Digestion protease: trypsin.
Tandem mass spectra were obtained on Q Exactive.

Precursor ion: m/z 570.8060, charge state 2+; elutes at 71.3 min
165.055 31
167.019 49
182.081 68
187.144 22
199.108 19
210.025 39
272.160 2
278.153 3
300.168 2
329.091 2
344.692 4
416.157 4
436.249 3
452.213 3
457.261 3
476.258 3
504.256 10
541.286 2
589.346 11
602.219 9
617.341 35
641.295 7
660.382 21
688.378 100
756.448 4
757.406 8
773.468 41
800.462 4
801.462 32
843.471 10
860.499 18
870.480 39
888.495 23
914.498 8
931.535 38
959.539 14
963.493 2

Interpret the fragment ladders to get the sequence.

At charge 2+, a precursor m/z of 570.8060 gives a neutral mass of 1139.597 Da.

b series, read from the N-terminus, starting from a proton (1.007):
b 504.256: +503.249 = an unassigned stretch
b 617.341: +113.085 = L/I
b 688.378: +71.037 = A
b 801.462: +113.084 = L/I
b 888.495: +87.033 = S
b 959.539: +71.044 = A
Delta mass, final b ion to full peptide (MH+ minus water): 163.06 = Y

From these steps alone: [gap 503.249]LALSAY. Each L may be isoleucine.

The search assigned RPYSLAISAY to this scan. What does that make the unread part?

The gap of 503.249 is RPYS, calculated 503.249.
Its calculated mass is 1139.598 Da, and the precursor gives 1139.597.

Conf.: 0.99
Fragment matches: 182.081: y1; 272.160: internal SLA; 300.168: b5-H2O^2+; 344.692: b6^2+; 476.258: a4; 504.256: b4; 589.346: a5; 617.341: b5; 660.382: a6; 688.378: b6; 773.468: a7; 801.462: b7; 860.499: a8; 870.480: b8-H2O; 888.495: b8; 931.535: a9; 959.539: b9